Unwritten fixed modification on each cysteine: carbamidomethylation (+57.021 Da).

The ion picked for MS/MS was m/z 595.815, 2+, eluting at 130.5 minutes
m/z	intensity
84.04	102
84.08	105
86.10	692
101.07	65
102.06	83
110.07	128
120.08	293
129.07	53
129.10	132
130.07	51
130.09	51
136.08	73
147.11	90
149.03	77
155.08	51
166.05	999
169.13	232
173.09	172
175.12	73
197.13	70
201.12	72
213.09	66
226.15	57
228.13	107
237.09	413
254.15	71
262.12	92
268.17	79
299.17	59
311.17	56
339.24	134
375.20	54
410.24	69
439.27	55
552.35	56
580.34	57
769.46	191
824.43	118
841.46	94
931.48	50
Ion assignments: y1 (166.05), L/I immonium (86.10), y2 (237.09), F immonium (120.08), internal PV-CO (169.13), y2-CH4SO (173.09), b9-NH3 (824.43), internal NL (228.13), b9 (841.46), internal FN (262.12), y1-CH4SO (102.06), b3 (268.17), internal GPV (254.15), internal PV (197.13), internal PVGGV (410.24), internal NLA (299.17), b7 (580.34), a7 (552.35), internal GPVG (311.17), internal FNL (375.20), internal GP (155.08)
Leading candidate: LGPVGGVFNLAM[Oxidation] (0.85)
Modified residues: oxidation on M12; Chemical formula: C54H87N13O15S; Explained intensity: 71%; Bond coverage: 5 of 11; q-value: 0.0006; Protein's organism: Mus musculus; Neutral mass: 1189.615 Da; Peptide ends: one end was not made by the enzyme; Order not shown by the fragments: L1-P3, V4-V7, F8-N9

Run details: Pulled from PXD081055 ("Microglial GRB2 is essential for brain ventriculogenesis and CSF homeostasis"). The origin of the sample is Mus musculus. The sample: material: whole brain; genotype: microglia-specific Grb2 knockout (Cx3cr1-Cre Grb2 fl/fl); health: hydrocephalus. Digested with trypsin. Peptides were fragmented with HCD and the spectra were recorded on Q Exactive Plus.